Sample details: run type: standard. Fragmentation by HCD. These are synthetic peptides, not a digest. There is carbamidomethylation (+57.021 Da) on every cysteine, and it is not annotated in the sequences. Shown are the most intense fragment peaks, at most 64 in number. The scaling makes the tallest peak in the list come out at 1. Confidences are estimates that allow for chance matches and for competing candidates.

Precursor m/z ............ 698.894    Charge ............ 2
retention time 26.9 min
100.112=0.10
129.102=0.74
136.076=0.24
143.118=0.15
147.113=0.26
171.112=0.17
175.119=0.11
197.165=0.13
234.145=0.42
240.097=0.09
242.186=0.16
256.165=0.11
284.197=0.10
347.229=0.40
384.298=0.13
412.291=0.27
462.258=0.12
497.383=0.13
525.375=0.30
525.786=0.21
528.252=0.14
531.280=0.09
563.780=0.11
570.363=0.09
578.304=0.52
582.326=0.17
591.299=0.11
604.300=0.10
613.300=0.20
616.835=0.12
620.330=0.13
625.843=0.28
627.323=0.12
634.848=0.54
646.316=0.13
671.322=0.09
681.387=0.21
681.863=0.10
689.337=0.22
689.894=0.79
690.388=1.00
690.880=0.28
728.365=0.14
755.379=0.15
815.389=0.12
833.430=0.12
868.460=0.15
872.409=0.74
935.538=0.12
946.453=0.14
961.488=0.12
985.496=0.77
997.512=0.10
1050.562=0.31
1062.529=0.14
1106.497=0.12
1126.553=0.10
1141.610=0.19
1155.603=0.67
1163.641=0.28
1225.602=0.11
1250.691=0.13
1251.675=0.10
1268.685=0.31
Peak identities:
y(1)-18	129.10
internal LG-28	143.12
y(1)	147.11
internal LG	171.11
y(2)	234.15
b(2)	242.19
internal LGI	284.20
y(3)	347.23
a(4)	384.30
b(4)	412.29
y(4)	462.26
a(5)	497.38
b(5)	525.38
b(10)^2+	525.79
y(11)^2+	578.30
b(11)^2+	582.33
y(5)	591.30
b(12)-18^2+	616.84
b(12)^2+	625.84
y(12)^2+	634.85
precursor-18^2+	689.89
precursor-17^2+	690.39
y(6)	728.37
y(7)	815.39
y(8)	872.41
b(9)	935.54
y(9)	985.50
b(10)	1050.56
y(11)	1155.60
b(11)	1163.64
b(12)	1250.69
y(12)-17	1251.68
y(12)	1268.69
Proposed peptide: KLGILGSHEDLSK - near certain, 99%
Mods: none
Theoretical neutral mass: 1395.7722 Da
Neutral mass: 1395.773 Da
Order taken from the database: G3-I4